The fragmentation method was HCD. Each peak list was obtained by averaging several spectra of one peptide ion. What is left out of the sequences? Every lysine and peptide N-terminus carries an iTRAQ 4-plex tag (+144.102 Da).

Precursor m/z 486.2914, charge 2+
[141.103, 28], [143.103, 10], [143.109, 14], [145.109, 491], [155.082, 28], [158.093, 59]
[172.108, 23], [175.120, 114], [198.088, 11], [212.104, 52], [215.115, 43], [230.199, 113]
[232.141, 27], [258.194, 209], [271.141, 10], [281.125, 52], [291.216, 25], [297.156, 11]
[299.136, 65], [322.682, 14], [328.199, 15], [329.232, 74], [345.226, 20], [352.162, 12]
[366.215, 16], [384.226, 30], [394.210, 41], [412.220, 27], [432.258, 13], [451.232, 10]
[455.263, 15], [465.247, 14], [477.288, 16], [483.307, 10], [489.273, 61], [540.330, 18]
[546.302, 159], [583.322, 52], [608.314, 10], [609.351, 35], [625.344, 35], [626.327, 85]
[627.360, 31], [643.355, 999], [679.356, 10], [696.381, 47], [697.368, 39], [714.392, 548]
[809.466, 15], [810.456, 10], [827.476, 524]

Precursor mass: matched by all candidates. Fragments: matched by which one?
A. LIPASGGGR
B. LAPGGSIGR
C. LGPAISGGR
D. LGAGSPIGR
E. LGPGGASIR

The answer is B.

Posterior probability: 99%
Assigned peaks: 643.355 [y7], 714.392 [y8], 145.109 [intact tag], 258.194 [b1], 546.302 [y6], 175.120 [y1], 230.199 [a1], 626.327 [y7-NH3], 329.232 [b2], 299.136 [int. PGGS], 158.093 [y1-NH3], 212.104 [int. PGG], 696.381 [y8-H2O], 215.115 [y2-NH3], 697.368 [y8-NH3], 609.351 [b6-H2O], 625.344 [y7-H2O], 627.360 [b6], 155.082 [int. PG], 232.141 [y2], 412.220 [int. PGGSI], 345.226 [y3], 540.330 [b5], 477.288 [precursor-H2O^2+], 328.199 [y3-NH3], 432.258 [y4], 483.307 [b4]